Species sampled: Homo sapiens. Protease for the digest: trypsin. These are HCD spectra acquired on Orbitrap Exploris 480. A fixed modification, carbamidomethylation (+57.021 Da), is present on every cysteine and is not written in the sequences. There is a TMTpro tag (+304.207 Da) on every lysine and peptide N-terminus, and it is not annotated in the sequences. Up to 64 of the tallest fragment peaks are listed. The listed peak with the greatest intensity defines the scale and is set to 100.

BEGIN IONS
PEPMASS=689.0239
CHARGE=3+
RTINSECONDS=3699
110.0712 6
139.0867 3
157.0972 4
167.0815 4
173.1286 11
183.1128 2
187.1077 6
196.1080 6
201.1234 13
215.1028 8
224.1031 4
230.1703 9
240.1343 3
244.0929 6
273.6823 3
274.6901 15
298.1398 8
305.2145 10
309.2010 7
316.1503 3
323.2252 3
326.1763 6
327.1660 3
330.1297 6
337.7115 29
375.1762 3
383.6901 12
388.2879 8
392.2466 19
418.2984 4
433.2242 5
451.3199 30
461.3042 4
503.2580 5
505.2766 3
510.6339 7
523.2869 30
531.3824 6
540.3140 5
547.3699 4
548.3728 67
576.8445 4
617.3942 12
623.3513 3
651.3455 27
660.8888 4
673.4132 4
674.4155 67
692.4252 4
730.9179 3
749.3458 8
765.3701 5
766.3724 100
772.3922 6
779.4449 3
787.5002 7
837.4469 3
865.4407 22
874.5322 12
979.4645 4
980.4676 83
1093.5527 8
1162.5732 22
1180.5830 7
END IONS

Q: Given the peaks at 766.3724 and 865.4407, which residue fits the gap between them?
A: The peaks are 99.0683 apart, matching valine (V) with residue mass 99.0684.

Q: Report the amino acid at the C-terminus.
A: Lysine [K].

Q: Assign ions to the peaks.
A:
* 173.1286 = internal-LS-CO
* 183.1128 = internal-LS-H2O
* 187.1077 = internal-DV-CO
* 201.1234 = internal-LS
* 215.1028 = internal-DV
* 244.0929 = internal-QD
* 274.6901 = y2++
* 298.1398 = internal-DLS-H2O
* 305.2145 = intact tag
* 309.2010 = y3-H3PO4++
* 316.1503 = internal-DLS
* 330.1297 = internal-DVD
* 337.7115 = y4-H3PO4++
* 392.2466 = b1
* 451.3199 = y1
* 505.2766 = b2-H2O
* 523.2869 = b2
* 548.3728 = y2
* 617.3942 = y3-H3PO4
* 623.3513 = a3
* 651.3455 = b3
* 674.4155 = y4-H3PO4
* 749.3458 = b4-NH3
* 766.3724 = b4
* 772.3922 = y4
* 787.5002 = y5-H3PO4
* 837.4469 = a5
* 865.4407 = b5
* 874.5322 = y6-H3PO4
* 980.4676 = b6
* 1093.5527 = b7
* 1162.5732 = b8-H2O
* 1180.5830 = b8

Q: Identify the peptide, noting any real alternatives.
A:
#1 SMQDVDLSLGS(ph)PK | 99%

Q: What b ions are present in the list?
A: b1, b2, b3, b4, b5, b6, b7 and b8.

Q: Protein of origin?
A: Neuroblast differentiation-associated protein AHNAK (AHNAK, Q09666), residues 501 to 513.

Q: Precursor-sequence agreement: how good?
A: Calc. m/z 689.0226, error +1.9 ppm.

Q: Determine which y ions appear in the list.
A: y1, y2 and y4.